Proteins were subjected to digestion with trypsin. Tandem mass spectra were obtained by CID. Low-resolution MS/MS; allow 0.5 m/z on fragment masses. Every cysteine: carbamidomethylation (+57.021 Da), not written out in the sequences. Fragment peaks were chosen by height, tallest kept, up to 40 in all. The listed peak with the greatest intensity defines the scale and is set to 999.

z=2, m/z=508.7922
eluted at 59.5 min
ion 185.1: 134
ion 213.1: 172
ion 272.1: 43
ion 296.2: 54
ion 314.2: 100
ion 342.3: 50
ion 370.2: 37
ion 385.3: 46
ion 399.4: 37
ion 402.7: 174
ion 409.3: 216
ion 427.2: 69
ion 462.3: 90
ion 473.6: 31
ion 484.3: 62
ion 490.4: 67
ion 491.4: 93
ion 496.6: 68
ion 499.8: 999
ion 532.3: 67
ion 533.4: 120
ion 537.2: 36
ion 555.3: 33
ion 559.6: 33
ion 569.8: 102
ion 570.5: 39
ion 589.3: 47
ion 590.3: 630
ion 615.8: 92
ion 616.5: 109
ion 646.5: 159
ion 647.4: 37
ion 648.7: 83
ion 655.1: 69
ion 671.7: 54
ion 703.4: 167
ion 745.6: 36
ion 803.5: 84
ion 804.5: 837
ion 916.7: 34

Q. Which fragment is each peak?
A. y1 at 185.1; y3 at 462.3; y4 at 533.4; y5 at 590.3; y6 at 703.4; y7 at 804.5; y7++ at 402.7; b2 at 213.1; b3 at 314.2; b4 at 427.2; b5 at 484.3; b6 at 555.3; b3-H2O at 296.2; b4-H2O at 409.3; a4 at 399.4; precursor-H2O++ at 499.8

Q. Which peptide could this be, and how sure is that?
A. VITIGAYNR[Label:13C(6)15N(4)]
Posterior probability: 0.99
Close rivals: none found

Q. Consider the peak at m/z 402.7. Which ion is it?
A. The identity of the m/z 402.7 peak is y7++: the last 7 residues (TIGAYNR), charge 2+.

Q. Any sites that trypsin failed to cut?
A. There are none.

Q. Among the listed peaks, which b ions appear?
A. b2, b3, b4, b5 and b6.

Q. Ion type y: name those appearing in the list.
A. y1, y3, y4, y5, y6 and y7.